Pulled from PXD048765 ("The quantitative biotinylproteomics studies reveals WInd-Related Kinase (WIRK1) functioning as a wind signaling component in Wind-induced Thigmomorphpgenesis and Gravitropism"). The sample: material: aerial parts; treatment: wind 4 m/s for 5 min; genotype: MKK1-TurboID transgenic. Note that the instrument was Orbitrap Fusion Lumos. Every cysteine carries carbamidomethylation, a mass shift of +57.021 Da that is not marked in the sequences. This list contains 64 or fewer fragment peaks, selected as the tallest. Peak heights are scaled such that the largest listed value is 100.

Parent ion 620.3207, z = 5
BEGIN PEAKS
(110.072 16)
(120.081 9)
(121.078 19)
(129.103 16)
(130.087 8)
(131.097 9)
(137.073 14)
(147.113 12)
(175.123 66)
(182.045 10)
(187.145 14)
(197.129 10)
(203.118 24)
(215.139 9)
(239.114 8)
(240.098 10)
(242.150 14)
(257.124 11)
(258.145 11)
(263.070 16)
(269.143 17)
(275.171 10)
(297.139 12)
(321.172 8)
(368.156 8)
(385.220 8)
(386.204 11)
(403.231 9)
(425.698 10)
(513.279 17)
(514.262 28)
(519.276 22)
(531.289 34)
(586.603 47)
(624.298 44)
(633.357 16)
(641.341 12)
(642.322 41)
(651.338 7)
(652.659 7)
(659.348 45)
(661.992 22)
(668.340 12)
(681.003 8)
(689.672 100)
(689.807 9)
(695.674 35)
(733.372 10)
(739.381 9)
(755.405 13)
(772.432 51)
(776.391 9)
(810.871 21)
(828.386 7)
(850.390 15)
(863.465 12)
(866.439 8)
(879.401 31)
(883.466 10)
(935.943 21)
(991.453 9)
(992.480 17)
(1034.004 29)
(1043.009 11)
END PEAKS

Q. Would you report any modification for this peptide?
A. Yes, it is modified: oxidation on M2.

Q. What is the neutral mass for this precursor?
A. Taking the proton mass 1.00728 off the m/z and then multiplying by 5 gives 3096.567 Da.

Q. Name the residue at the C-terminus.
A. Lysine (K).

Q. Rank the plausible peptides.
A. DM(ox)LSHLHIGDQDLEHLITLQLQQQQK
Certainty: 99%

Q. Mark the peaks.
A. Imm-H = 110.07, y1-H2O+ = 129.10, y1-NH3+ = 130.09, y1+ = 147.11, IT-CO internal = 187.15, IT-H2O internal = 197.13, IT internal = 215.14, LQ internal = 242.15, QQ internal = 257.12, y2-NH3+ = 258.15, b2+ = 263.07, y2+ = 275.17, y3-H2O+ = 385.22, y3-NH3+ = 386.20, y3+ = 403.23, b7++ = 425.70, y4-H2O+ = 513.28, y4-NH3+ = 514.26, y4+ = 531.29, b15+++ = 586.60, b16+++ = 624.30, y5-NH3+ = 642.32, y5+ = 659.35, b17+++ = 661.99, b12++ = 689.81, b18+++ = 695.67, b19+++ = 733.37, y6-NH3+ = 755.41, y6+ = 772.43, b14++ = 810.87, b7+ = 850.39, b15++ = 879.40, y7-NH3+ = 883.47, b16++ = 935.94, b17++ = 992.48, b18-H2O++ = 1034.00, b18++ = 1043.01

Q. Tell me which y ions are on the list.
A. y1, y2, y3, y4, y5 and y6.

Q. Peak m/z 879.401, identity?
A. m/z 879.401 is assigned as b15++, that is, the first 15 residues (DMLSHLHIGDQDLEH), charge 2+.

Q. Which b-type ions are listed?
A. b2, b7, b12, b14, b15, b16, b17, b18 and b19.

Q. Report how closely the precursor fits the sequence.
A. The calculated m/z equals 620.3205; accordingly, the error equals +0.3 ppm.